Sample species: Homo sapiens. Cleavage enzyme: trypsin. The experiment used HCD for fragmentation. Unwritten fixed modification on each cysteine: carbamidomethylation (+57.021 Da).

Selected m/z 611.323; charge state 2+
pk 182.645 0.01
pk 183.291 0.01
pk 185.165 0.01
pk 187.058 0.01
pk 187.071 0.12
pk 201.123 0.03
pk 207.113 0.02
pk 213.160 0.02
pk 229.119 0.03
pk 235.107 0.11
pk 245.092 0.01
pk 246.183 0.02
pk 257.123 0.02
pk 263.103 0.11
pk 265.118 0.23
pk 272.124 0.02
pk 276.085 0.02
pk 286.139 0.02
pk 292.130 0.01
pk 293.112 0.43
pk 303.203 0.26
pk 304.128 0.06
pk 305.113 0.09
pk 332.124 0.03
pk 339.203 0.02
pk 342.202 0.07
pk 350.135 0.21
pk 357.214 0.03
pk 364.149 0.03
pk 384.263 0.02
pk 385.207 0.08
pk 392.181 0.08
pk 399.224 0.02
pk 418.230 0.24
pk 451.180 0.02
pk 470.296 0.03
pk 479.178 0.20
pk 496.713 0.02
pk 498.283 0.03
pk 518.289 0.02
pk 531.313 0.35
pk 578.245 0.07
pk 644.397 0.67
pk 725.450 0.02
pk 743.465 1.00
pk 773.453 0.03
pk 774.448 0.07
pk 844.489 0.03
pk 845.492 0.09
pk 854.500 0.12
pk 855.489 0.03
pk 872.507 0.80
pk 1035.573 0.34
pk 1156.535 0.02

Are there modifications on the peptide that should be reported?
Yes, specifically deamidation on Q4.

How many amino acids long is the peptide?
Number of residues: 11.

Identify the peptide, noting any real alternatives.
DAYQ[Deamidated]VILDGVK [99%]

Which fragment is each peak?
185.165 (internal VI-CO), 187.071 (b2), 201.123 (internal Q[Deamidated]V-CO), 207.113 (internal AY-CO), 213.160 (internal VI), 229.119 (internal Q[Deamidated]V), 235.107 (internal AY), 246.183 (y2), 265.118 (internal YQ[Deamidated]-CO), 272.124 (internal DGV), 286.139 (internal LDG), 293.112 (internal YQ[Deamidated]), 303.203 (y3), 332.124 (b3-H2O), 342.202 (internal Q[Deamidated]VI), 350.135 (b3), 364.149 (internal AYQ[Deamidated]), 385.207 (internal LDGV), 392.181 (internal YQ[Deamidated]V), 399.224 (internal ILDG), 418.230 (y4), 451.180 (a4), 479.178 (b4), 518.289 (y9^2+), 531.313 (y5), 578.245 (b5), 644.397 (y6), 725.450 (y7-H2O), 743.465 (y7), 854.500 (y8-H2O), 855.489 (y8-NH3), 872.507 (y8), 1035.573 (y9)